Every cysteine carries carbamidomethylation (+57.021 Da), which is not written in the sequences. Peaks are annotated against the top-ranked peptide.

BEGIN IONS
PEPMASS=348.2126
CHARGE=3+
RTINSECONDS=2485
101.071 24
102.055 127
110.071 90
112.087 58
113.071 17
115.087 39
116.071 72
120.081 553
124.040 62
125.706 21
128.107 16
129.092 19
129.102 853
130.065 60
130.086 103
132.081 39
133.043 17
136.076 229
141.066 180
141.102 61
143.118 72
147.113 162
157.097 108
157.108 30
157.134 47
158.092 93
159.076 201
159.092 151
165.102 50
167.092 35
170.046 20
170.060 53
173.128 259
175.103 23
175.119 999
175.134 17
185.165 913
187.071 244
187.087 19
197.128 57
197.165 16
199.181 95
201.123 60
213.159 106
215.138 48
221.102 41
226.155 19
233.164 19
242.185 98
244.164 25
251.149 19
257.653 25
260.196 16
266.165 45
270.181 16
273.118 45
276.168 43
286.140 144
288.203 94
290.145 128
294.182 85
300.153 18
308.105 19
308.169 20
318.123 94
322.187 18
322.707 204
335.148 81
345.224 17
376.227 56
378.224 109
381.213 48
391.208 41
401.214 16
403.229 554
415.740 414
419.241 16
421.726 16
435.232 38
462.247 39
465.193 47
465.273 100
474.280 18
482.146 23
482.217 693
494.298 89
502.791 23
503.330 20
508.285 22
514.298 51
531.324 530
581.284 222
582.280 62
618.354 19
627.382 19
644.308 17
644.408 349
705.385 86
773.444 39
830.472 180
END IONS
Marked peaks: 175.12 = y1 +R; 290.15 = y2 +D; 403.23 = y3 +L; 531.32 = y4 +K; 266.17 = y4++; 644.41 = y5 +L; 322.71 = y5++; 773.44 = y6 +E; 830.47 = y7 +G; 415.74 = y7++; 465.27 = y8++ +V; 213.16 = b2 +LV; 270.18 = b3 +G; 157.11 = y1-H2O; 158.09 = y1-NH3; 273.12 = y2-NH3; 514.30 = y4-NH3; 257.65 = y4-NH3++; 627.38 = y5-NH3; 378.22 = y6-H2O++; 381.21 = b4-H2O; 494.30 = b5-H2O; 185.17 = a2; 242.19 = a3; 129.10 = int. VG-CO; 157.10 = int. VG; 159.08 = int. GE-CO; 187.07 = int. GE; 286.14 = int. VGE; 300.15 = int. GEL; 102.06 = E immonium; 112.09 = R-NH3 immonium
Possible peptides: {"LVGELKLDR": "99%"}
Calculated mass: 1041.6182 Da; Precursor error: -2.2 ppm; Bonds covered: 8 of 8; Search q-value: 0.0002; From protein: Bactericidal permeability-increasing protein (BPI, P17213); Species: Homo sapiens; Measured neutral mass: 1041.616 Da; Order taken from the database: none

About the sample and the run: The study covers Mycobacterium tuberculosis and Homo sapiens. Sample details: extract: FASP tryptic digest. Protein digestion was performed with trypsin. Precursors were fragmented using HCD; instrument: Q Exactive.